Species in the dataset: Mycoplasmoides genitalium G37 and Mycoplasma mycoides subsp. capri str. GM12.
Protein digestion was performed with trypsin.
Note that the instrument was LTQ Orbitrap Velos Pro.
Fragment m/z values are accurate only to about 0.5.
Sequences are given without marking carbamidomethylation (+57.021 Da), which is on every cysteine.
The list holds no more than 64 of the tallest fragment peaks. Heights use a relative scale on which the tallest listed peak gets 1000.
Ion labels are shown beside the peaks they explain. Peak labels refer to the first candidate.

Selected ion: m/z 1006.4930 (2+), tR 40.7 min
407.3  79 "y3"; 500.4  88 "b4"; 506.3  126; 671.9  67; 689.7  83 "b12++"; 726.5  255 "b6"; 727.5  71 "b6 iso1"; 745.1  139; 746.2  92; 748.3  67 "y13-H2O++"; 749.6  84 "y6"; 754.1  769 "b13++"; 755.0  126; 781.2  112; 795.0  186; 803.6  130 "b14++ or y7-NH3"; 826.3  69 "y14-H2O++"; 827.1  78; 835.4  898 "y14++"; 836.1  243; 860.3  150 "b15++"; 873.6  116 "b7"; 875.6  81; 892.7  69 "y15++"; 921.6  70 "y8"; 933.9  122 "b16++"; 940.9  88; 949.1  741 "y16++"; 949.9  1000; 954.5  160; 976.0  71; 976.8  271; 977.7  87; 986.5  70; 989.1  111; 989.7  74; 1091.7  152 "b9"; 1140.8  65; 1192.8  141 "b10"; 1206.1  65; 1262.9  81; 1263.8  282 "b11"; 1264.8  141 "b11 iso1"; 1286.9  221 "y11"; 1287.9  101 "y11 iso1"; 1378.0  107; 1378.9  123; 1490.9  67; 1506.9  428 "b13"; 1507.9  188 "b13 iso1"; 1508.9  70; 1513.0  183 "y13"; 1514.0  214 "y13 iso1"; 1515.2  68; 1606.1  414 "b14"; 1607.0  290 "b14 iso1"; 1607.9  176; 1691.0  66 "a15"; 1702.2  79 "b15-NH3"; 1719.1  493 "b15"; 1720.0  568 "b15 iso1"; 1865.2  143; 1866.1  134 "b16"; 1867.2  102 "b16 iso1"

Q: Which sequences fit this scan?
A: DLDRPEFMSTANEVLFK
Est. probability: 99%

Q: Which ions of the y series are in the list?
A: y3, y6, y8, y11, y13, y14, y15 and y16.